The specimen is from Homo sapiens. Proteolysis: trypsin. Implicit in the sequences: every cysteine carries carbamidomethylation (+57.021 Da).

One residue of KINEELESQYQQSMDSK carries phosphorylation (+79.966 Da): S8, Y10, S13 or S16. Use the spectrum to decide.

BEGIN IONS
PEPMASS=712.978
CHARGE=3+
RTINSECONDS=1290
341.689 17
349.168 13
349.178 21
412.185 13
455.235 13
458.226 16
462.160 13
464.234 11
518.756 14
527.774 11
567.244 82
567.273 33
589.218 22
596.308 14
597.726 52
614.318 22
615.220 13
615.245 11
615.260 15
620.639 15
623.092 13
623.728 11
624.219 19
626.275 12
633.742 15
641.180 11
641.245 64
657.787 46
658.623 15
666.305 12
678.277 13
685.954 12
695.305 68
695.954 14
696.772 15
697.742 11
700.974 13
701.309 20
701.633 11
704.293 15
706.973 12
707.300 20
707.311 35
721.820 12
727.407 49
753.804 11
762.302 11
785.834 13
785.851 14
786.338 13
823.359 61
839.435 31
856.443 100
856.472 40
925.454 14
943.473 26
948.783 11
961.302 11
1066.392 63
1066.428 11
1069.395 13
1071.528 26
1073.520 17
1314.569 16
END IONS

The modification sits at Y10, so the peptide is KINEELESQY[Phospho]QQSMDSK. What is seen for y9 2+ at 597.726, b8 at 943.473 and y8 at 1066.392 fits Y10 and does not fit S8. There is a fit between y5 at 567.244, y6 at 695.305 and y7 at 823.359 and Y10, and none between y5 at 567.244, y6 at 695.305 and y7 at 823.359 and S13. Fits Y10, not S16: y5 at 567.244, y6 at 695.305 and y7 at 823.359.

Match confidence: confident
Peak labels:
349.17  y3
412.19  y7 2+
458.23  internal LESQ
567.24  y5
589.22  y9-NH3 2+
596.31  b5-H2O
597.73  y9 2+
614.32  b5
641.25  y10 2+
657.79  b10 2+
678.28  y6-NH3
695.31  y6
696.77  y11-H2O 2+
706.97  precursor-H2O 3+
707.30  precursor-NH3 3+
721.82  b11 2+
727.41  b6
753.80  y12-NH3 2+
762.30  y12 2+
785.85  b12 2+
823.36  y7
856.44  b7
925.45  b8-H2O
943.47  b8
1066.39  y8
1071.53  b9
1314.57  b10